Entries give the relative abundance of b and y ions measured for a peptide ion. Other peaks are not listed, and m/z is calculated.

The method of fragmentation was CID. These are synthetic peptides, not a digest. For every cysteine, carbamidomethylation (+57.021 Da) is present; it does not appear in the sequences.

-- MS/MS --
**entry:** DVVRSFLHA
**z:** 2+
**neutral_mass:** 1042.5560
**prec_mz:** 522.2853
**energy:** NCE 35
mz	rel. int.	ion
215.103	0.05	b2+
227.114	0.16	y2+
314.171	0.03	b3+
340.198	0.04	y3+
365.703	0.02	y6++
409.232	0.05	b7++
415.238	0.18	y7++
464.772	0.31	y8++
470.272	0.12	b4+
477.761	1.00	b8++
487.266	0.40	y4+
557.304	0.02	b5+
574.298	0.03	y5+
704.373	0.07	b6+
730.399	0.08	y6+
817.457	0.76	b7+
829.468	0.07	y7+

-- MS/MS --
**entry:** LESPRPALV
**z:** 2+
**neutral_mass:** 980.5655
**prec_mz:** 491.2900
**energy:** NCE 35
mz	rel. int.	ion
231.170	0.02	y2+
243.134	0.51	b2+
330.166	0.15	b3+
370.227	0.07	y7++
399.260	0.09	y4+
432.751	0.40	b8++
583.320	0.09	b5+
652.414	0.25	y6+
739.446	1.00	y7+
751.410	0.05	b7+
864.494	0.15	b8+
868.489	0.02	y8+

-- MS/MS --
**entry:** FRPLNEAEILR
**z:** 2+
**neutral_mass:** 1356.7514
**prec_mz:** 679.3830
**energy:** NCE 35
mz	rel. int.	ion
288.203	0.04	y2+
304.177	0.22	b2+
401.230	0.18	b3+
479.243	0.03	b8++
514.314	0.02	b4+
527.798	0.08	y9++
530.330	0.02	y4+
535.785	0.03	b9++
592.327	0.01	b10++
601.367	0.23	y5+
605.849	0.02	y10++
628.357	0.02	b5+
730.409	0.06	y6+
757.399	0.14	b6+
828.436	0.04	b7+
844.452	0.12	y7+
957.536	0.32	y8+
1054.589	1.00	y9+
1070.563	0.10	b9+
1183.647	0.17	b10+

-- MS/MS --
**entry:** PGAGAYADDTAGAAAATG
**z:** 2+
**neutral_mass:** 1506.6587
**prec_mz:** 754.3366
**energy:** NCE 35
mz	rel. int.	ion
390.198	0.22	y5+
461.235	0.11	y6+
517.241	0.22	b6+
518.257	0.22	y7+
588.278	0.22	b7+
589.294	0.22	y8+
690.342	0.33	y9+
703.305	1.00	b8+
805.369	0.11	y10+
818.332	0.11	b9+
919.379	0.22	b10+
920.396	0.11	y11+
990.416	0.44	b11+
991.433	0.22	y12+
1118.475	0.56	b13+
1189.512	0.56	b14+
1260.549	0.44	b15+
1331.586	0.22	b16+

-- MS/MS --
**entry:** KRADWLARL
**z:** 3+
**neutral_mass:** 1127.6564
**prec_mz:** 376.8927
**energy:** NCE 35
mz	rel. int.	ion
132.102	0.02	y1+
236.137	0.29	b4++
288.203	0.04	y2+
329.177	0.05	b5++
329.705	0.09	y5++
356.240	0.01	b3+
359.240	1.00	y3+
385.719	0.06	b6++
471.267	0.10	b4+
472.324	0.29	y4+
499.288	0.04	b8++
500.788	0.06	y8++
657.347	0.02	b5+
658.404	0.26	y5+

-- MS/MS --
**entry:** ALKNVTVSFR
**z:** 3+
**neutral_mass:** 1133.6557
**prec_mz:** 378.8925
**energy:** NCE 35
mz	rel. int.	ion
157.115	0.08	b3++
175.119	0.02	y1+
185.128	0.13	b2+
205.113	0.07	y3++
214.137	0.03	b4++
254.648	0.28	y4++
263.671	0.03	b5++
305.171	0.36	y5++
313.223	0.02	b3+
314.195	0.75	b6++
322.187	0.11	y2+
354.706	0.53	y6++
363.729	0.16	b7++
407.245	0.05	b8++
409.219	0.95	y3+
411.727	0.03	y7++
427.266	0.02	b4+
475.775	0.38	y8++
508.288	1.00	y4+
526.335	0.15	b5+
532.317	0.05	y9++
609.336	0.16	y5+
627.382	0.17	b6+
726.451	0.02	b7+

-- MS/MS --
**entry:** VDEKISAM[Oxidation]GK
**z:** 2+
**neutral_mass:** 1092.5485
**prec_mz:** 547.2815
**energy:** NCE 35
mz	rel. int.	ion
204.134	0.03	y2+
215.103	0.08	b2+
336.682	0.01	b6++
344.145	0.08	b3+
351.170	0.04	y3+
375.713	0.08	y7++
422.207	0.11	y4+
440.234	1.00	y8++
445.718	0.08	b8++
472.240	0.07	b4+
497.747	0.29	y9++
509.239	0.50	y5+
585.324	0.17	b5+
622.323	0.51	y6+
672.356	0.03	b6+
743.393	0.01	b7+
750.418	0.14	y7+
879.460	0.07	y8+
890.429	0.03	b8+
947.450	0.01	b9+

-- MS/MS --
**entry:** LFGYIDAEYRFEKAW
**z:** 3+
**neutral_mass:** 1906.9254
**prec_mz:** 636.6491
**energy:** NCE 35
mz	rel. int.	ion
261.160	0.04	b2+
500.256	0.01	y7++
600.296	0.02	y9++
657.809	0.06	y10++
714.351	0.15	y11++
795.883	0.06	y12++
824.394	1.00	y13++
897.928	0.12	y14++

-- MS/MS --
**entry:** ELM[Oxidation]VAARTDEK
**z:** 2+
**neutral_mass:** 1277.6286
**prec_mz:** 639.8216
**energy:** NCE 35
mz	rel. int.	ion
243.134	0.02	b2+
276.155	0.41	y2+
390.169	0.10	b3+
391.182	0.03	y3+
489.238	0.06	b4+
492.230	0.03	y4+
502.247	0.02	b9++
518.758	0.26	y9++
560.275	0.06	b5+
566.769	0.09	b10++
575.300	0.29	y10++
631.312	0.84	b6+
648.331	0.06	y5+
719.368	0.21	y6+
787.413	0.05	b7+
790.405	0.28	y7+
888.461	0.03	b8+
889.474	0.20	y8+
1003.488	1.00	b9+
1036.509	0.07	y9+
1132.530	0.15	b10+
1149.593	0.03	y10+

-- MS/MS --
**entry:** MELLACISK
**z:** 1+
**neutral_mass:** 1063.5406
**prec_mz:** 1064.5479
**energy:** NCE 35
mz	rel. int.	ion
347.229	0.08	y3+
374.174	0.32	b3+
487.258	0.17	b4+
507.260	0.80	y4+
558.296	0.27	b5+
578.297	0.70	y5+
691.381	0.42	y6+
718.326	0.72	b6+
804.465	1.00	y7+
831.410	0.38	b7+
918.442	0.17	b8+
933.507	0.08	y8+

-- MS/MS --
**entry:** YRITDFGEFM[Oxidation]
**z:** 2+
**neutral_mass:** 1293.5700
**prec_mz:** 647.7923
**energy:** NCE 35
mz	rel. int.	ion
313.122	0.78	y2+
320.172	0.14	b2+
433.256	0.07	b3+
442.164	0.04	y3+
491.735	0.03	b8++
499.186	0.25	y4+
534.303	0.24	b4+
565.269	0.09	b9++
566.261	0.04	y9++
761.281	0.15	y6+
796.399	0.51	b6+
853.420	0.14	b7+
862.329	0.05	y7+
975.413	0.11	y8+
982.463	1.00	b8+
1129.531	0.70	b9+
1131.514	0.02	y9+